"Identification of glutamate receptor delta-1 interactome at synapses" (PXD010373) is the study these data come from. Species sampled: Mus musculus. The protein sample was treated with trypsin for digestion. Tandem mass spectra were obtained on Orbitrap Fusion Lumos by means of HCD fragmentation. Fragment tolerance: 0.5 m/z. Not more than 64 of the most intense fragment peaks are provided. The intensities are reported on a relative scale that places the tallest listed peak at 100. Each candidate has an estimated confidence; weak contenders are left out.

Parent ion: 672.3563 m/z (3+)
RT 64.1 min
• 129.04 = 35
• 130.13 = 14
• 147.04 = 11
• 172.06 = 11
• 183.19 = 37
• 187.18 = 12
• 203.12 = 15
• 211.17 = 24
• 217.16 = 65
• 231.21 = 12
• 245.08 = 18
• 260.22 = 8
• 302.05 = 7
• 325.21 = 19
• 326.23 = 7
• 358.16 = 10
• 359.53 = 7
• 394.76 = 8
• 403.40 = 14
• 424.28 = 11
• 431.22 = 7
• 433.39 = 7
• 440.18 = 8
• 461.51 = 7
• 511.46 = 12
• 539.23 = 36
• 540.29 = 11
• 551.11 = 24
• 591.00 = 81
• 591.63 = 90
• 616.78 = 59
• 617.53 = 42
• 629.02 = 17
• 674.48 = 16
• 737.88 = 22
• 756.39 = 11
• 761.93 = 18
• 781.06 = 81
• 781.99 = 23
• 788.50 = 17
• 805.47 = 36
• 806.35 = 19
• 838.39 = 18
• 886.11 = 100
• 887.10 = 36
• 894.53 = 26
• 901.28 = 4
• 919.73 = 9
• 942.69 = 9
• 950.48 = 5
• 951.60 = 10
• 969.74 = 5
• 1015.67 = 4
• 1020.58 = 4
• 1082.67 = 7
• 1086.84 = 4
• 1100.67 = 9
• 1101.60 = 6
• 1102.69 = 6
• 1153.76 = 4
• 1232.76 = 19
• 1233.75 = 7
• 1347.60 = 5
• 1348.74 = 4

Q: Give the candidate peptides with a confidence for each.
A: MLPINVDPDSKPGEYVLK
How sure: 99%
Not ruled out: nothing close

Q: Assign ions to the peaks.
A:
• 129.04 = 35 y1-H2O
• 130.13 = 14 ?
• 147.04 = 11 y1
• 172.06 = 11 ?
• 183.19 = 37 ?
• 187.18 = 12 ?
• 203.12 = 15 ?
• 211.17 = 24 ?
• 217.16 = 65 a2
• 231.21 = 12 ?
• 245.08 = 18 b2
• 260.22 = 8 y2
• 302.05 = 7 ?
• 325.21 = 19 ?
• 326.23 = 7 ?
• 358.16 = 10 ?
• 359.53 = 7 y3
• 394.76 = 8 ?
• 403.40 = 14 y7++
• 424.28 = 11 ?
• 431.22 = 7 ?
• 433.39 = 7 ?
• 440.18 = 8 ?
• 461.51 = 7 ?
• 511.46 = 12 ?
• 539.23 = 36 ?
• 540.29 = 11 ?
• 551.11 = 24 ?
• 591.00 = 81 y16+++
• 591.63 = 90 ?
• 616.78 = 59 y11++
• 617.53 = 42 ?
• 629.02 = 17 y17+++
• 674.48 = 16 ?
• 737.88 = 22 ?
• 756.39 = 11 ?
• 761.93 = 18 ?
• 781.06 = 81 y14++
• 781.99 = 23 ?
• 788.50 = 17 y7-NH3
• 805.47 = 36 y7
• 806.35 = 19 y7 M+1
• 838.39 = 18 ?
• 886.11 = 100 y16++
• 887.10 = 36 ?
• 894.53 = 26 ?
• 901.28 = 4 ?
• 919.73 = 9 ?
• 942.69 = 9 y17++
• 950.48 = 5 ?
• 951.60 = 10 ?
• 969.74 = 5 ?
• 1015.67 = 4 ?
• 1020.58 = 4 y9
• 1082.67 = 7 b10
• 1086.84 = 4 ?
• 1100.67 = 9 ?
• 1101.60 = 6 ?
• 1102.69 = 6 ?
• 1153.76 = 4 ?
• 1232.76 = 19 y11
• 1233.75 = 7 y11 M+1
• 1347.60 = 5 y12
• 1348.74 = 4 y12 M+1